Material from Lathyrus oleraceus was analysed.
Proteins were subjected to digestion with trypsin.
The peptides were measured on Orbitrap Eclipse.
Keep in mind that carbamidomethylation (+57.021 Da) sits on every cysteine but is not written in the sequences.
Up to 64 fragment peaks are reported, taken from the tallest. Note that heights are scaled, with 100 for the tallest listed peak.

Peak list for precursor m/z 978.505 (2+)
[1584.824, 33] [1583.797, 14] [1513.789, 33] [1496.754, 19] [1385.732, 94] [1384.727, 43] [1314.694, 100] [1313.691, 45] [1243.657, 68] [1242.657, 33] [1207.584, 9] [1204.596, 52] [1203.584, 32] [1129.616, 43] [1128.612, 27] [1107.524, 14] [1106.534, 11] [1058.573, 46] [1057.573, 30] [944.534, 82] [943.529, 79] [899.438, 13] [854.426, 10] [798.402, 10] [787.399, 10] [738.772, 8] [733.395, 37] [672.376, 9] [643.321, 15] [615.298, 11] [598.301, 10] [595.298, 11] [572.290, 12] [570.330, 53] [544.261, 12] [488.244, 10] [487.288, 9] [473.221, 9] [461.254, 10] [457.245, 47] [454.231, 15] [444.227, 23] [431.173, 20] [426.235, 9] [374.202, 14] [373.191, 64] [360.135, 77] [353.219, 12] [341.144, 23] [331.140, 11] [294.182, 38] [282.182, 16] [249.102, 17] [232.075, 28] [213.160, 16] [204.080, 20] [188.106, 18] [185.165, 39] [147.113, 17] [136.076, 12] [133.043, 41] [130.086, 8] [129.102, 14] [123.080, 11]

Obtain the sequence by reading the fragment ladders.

Neutral precursor mass: 1954.995 Da, from m/z 978.505 at charge 2+.

y fragments, read from the C-terminus, starting with one water and one proton (19.018):
y1 147.113: +128.095 = K
y2 294.182: +147.069 = F
y3 457.245: +163.063 = Y
y4 570.330: +113.085 = L/I
y5 733.395: +163.065 = Y
y7 943.529: +210.134 = a mass that would fit L/I + P
y8 1057.573: +114.044 = N
y9 1128.612: +71.039 = A
y10 1242.657: +114.045 = N
y11 1313.691: +71.034 = A
y12 1384.727: +71.036 = A
From the last y ion up to MH+: 571.28 = a gap, not read here

The b series is read from the N-terminus and starts from a proton (1.007):
b2 213.160: +212.153 = a mass that would fit L/I + V
b3 373.191: +160.031 = C(+57.02)
b4 444.227: +71.036 = A
b5 572.290: +128.063 = Q
b6 643.321: +71.031 = A
b? 899.438: +256.117 = tentatively Q + Q

Sequence with mass gaps: [212.153 Da]CAQAANAN[210.134 Da]YLYFK. L = Leu or Ile.

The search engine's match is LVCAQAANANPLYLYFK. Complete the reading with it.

LV weighs 212.152, for the gap of 212.153.
PL weighs 210.137, for the gap of 210.134.
Total: 1954.998 Da calculated, 1954.995 Da from the precursor.

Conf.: 0.99
Annotation: 129.102 (y1-H2O), 130.086 (y1-NH3), 133.043 (imm(C(cam))), 136.076 (imm(Y)), 147.113 (y1), 185.165 (a2), 213.160 (b2), 294.182 (y2), 360.135 (internal CAQ), 373.191 (b3), 431.173 (internal CAQA), 444.227 (b4), 457.245 (y3), 570.330 (y4), 572.290 (b5), 643.321 (b6), 733.395 (y5), 899.438 (b9), 943.529 (y7), 944.534 (y7 13C), 1057.573 (y8), 1128.612 (y9), 1242.657 (y10), 1313.691 (y11), 1384.727 (y12)